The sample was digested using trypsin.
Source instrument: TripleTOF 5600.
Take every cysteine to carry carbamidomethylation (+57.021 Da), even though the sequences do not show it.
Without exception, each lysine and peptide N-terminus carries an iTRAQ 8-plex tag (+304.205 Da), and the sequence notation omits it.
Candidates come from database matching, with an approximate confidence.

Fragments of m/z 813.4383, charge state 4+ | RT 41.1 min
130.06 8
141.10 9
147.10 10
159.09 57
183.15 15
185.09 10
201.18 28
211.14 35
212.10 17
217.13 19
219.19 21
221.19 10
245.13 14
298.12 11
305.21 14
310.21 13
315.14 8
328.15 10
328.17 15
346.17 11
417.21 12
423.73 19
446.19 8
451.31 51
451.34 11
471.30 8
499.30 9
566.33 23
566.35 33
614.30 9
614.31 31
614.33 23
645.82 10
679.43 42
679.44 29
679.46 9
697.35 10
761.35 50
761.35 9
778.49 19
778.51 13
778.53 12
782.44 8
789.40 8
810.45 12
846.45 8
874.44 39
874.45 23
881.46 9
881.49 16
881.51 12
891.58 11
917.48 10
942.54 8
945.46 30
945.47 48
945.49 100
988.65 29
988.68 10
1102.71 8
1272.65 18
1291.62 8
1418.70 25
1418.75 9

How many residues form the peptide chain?
Number of residues: 24.

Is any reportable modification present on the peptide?
Affirmative: oxidation on M4.

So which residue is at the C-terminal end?
That is lysine (K).

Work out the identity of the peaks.
451.31 y1 +K
566.35 y2 +D
679.43 y3 +I
778.49 y4 +V
891.58 y5 +L
988.65 y6 +P
499.30 b2 +GH
614.31 b3 +D
761.35 b4 +M[Oxidation]
874.44 b5 +L
945.47 b6 +A
645.82 b9(2+) +PFT
1418.70 b11 +AG
1272.65 b9-18
471.30 a2
846.45 a5
346.17 internal-PFT
446.19 internal-QTTD
159.09 Imm-W
305.21 cleaved tag

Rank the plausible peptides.
GHDM[Oxidation]LAPFTAGWQTTDVNPLVIDK [99%]

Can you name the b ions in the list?
b2, b3, b4, b5, b6, b9 and b11.

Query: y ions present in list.
y1, y2, y3, y4, y5 and y6.

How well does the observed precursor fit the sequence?
Compared with the calculated m/z (813.4311), the error amounts to +8.8 ppm.

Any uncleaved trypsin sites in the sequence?
None were missed.